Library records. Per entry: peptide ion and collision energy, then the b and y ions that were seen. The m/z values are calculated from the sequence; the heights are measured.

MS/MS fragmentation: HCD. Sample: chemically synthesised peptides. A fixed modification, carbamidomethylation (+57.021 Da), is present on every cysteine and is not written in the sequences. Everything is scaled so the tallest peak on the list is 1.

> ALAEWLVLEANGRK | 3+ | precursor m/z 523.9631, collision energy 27
BEGIN PEAKS
185.128,0.23 = b2
256.166,0.04 = b3
385.208,0.01 = b4
394.225,0.03 = y7^2
443.759,0.04 = y8^2
474.278,0.02 = y4
500.301,0.06 = y9^2
545.315,0.06 = y5
593.341,0.23 = y10^2
657.862,0.21 = y11^2
674.358,0.08 = y6
684.372,0.03 = b6
693.380,1.00 = y12^2
749.922,0.05 = y13^2
787.442,0.14 = y7
886.510,0.08 = y8
999.595,0.03 = y9
END PEAKS

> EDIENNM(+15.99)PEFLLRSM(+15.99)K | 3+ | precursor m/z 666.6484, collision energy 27
BEGIN PEAKS
147.113,0.13 = y1
245.077,0.44 = b2
294.148,0.08 = y2
325.686,0.02 = y5^2
358.161,0.10 = b3
381.180,0.04 = y3
382.228,0.05 = y6^2
455.763,0.05 = y7^2
487.203,0.04 = b4
537.281,0.11 = y4
568.810,0.79 = y9^2
642.328,0.33 = y10^2
650.365,0.09 = y5
699.349,0.39 = y11^2
756.371,1.00 = y12^2
763.449,0.07 = y6
820.892,0.95 = y13^2
877.434,0.31 = y14^2
910.518,0.11 = y7
934.948,0.08 = y15^2
1039.560,0.02 = y8
1136.613,0.34 = y9
END PEAKS

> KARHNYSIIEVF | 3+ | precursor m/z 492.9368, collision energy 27
BEGIN PEAKS
166.086,0.73 = y1
265.155,0.10 = y2
429.222,0.07 = b7^2
485.764,0.31 = b8^2
542.307,0.31 = b9^2
606.828,1.00 = b10^2
656.362,0.29 = b11^2
970.522,0.02 = b8
1212.648,0.02 = b10
END PEAKS

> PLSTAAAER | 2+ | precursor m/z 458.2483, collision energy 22
BEGIN PEAKS
175.119,0.03 = y1
211.144,0.38 = b2
298.176,0.10 = b3
375.199,0.04 = y3
399.224,0.03 = b4
446.236,0.11 = y4
470.261,0.04 = b5
517.273,0.12 = y5
541.298,0.02 = b6
618.321,0.14 = y6
705.353,1.00 = y7
741.378,0.01 = b8
818.437,0.18 = y8
END PEAKS

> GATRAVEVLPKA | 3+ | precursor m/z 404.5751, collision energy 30
BEGIN PEAKS
129.066,0.08 = b2
214.647,0.02 = y4^2
218.150,0.19 = y2
315.203,1.00 = y3
343.185,0.01 = b7^2
386.215,0.10 = b4
428.287,0.21 = y4
457.252,0.13 = b5
527.355,0.10 = y5
542.330,0.13 = y10^2
556.320,0.17 = b6
656.398,0.12 = y6
685.363,0.39 = b7
784.431,0.13 = b8
END PEAKS

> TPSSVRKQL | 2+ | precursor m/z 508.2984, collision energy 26
BEGIN PEAKS
199.108,0.17 = b2
260.160,0.04 = y2
286.140,0.03 = b3
365.732,0.01 = y6^2
373.172,0.03 = b4
388.255,0.02 = y3
409.248,0.30 = y7^2
442.751,0.27 = b8^2
457.775,1.00 = y8^2
544.357,0.04 = y4
628.341,0.03 = b6
643.425,0.06 = y5
730.457,0.15 = y6
756.436,0.09 = b7
817.489,0.47 = y7
914.542,0.06 = y8
END PEAKS

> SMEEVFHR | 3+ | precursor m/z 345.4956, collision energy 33
BEGIN PEAKS
156.593,0.11 = y2^2
175.119,1.00 = y1
219.080,0.07 = b2
230.127,0.10 = y3^2
279.661,0.04 = y4^2
312.178,0.67 = y2
344.182,0.02 = y5^2
348.122,0.04 = b3
459.246,0.69 = y3
558.315,0.34 = y4
687.357,0.17 = y5
816.400,0.05 = y6
END PEAKS

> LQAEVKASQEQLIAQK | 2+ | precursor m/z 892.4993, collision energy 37
BEGIN PEAKS
147.113,0.19 = y1
242.150,1.00 = b2
275.171,0.15 = y2
313.187,0.42 = b3
346.208,0.51 = y3
414.235,0.08 = b8^2
442.230,0.30 = b4
459.293,0.15 = y4
541.298,0.06 = b5
542.785,0.05 = b10^2
572.377,0.05 = y5
606.815,0.06 = b11^2
700.435,0.05 = y6
740.430,0.09 = b7
827.462,0.05 = b8
955.521,0.04 = b9
957.536,0.04 = y8
1044.568,0.09 = y9
1084.563,0.13 = b10
1115.605,0.23 = y10
1212.622,0.06 = b11
1243.700,0.18 = y11
1325.706,0.06 = b12
1342.769,0.05 = y12
END PEAKS

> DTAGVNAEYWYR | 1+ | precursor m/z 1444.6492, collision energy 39
BEGIN PEAKS
175.119,0.97 = y1
217.082,0.16 = b2
288.119,0.21 = b3
338.182,0.25 = y2
345.140,1.00 = b4
444.209,0.25 = b5
524.262,0.25 = y3
558.252,0.15 = b6
629.289,0.27 = b7
687.325,0.49 = y4
1228.575,0.09 = y10
1329.622,0.37 = y11
END PEAKS

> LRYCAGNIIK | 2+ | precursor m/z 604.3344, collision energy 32
BEGIN PEAKS
147.113,0.52 = y1
260.197,0.30 = y2
270.192,0.04 = b2
361.176,0.02 = b6^2
373.281,0.02 = y3
418.198,0.22 = b7^2
433.256,0.01 = b3
474.740,0.13 = b8^2
531.282,0.02 = b9^2
544.345,0.02 = y5
547.792,0.31 = y9^2
593.286,0.03 = b4
615.382,0.01 = y6
664.324,0.07 = b5
721.345,0.12 = b6
775.413,0.02 = y7
835.388,1.00 = b7
938.476,0.07 = y8
948.472,0.85 = b8
1061.556,0.32 = b9
END PEAKS

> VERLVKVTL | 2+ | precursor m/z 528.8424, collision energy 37
BEGIN PEAKS
132.102,0.14 = y1
229.118,0.04 = b2
233.150,0.49 = y2
363.237,0.04 = b6^2
385.219,0.14 = b3
412.771,0.27 = b7^2
460.313,0.03 = y4
463.295,0.07 = b8^2
498.303,0.10 = b4
597.372,0.43 = b5
725.467,1.00 = b6
824.535,0.16 = b7
957.609,0.02 = y8
END PEAKS

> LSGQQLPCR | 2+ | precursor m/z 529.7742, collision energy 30
BEGIN PEAKS
175.119,0.07 = y1
201.123,0.20 = b2
335.150,0.04 = y2
386.203,0.06 = b4
429.716,0.02 = y7^2
432.202,1.00 = y3
473.232,0.03 = y8^2
514.262,0.09 = b5
545.286,0.38 = y4
627.346,0.03 = b6
673.345,0.46 = y5
801.404,0.07 = y6
858.425,0.43 = y7
945.457,0.34 = y8
END PEAKS

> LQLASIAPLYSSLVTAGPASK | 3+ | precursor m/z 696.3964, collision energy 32
BEGIN PEAKS
147.113,0.28 = y1
234.145,0.07 = y2
242.150,1.00 = b2
355.234,0.24 = b3
365.708,0.03 = y8^2
402.235,0.19 = y4
426.271,0.11 = b4
459.256,0.40 = y5
513.303,0.09 = b5
530.293,0.23 = y6
626.387,0.15 = b6
631.341,0.64 = y7
695.882,0.28 = y14^2
697.424,0.30 = b7
730.409,0.64 = y8
731.401,0.22 = y15^2
794.477,0.07 = b8
843.493,0.22 = y9
907.561,0.17 = b9
930.525,0.22 = y10
1017.557,0.45 = y11
1180.621,0.26 = y12
1293.705,0.08 = y13
1390.758,0.42 = y14
1461.795,0.06 = y15
END PEAKS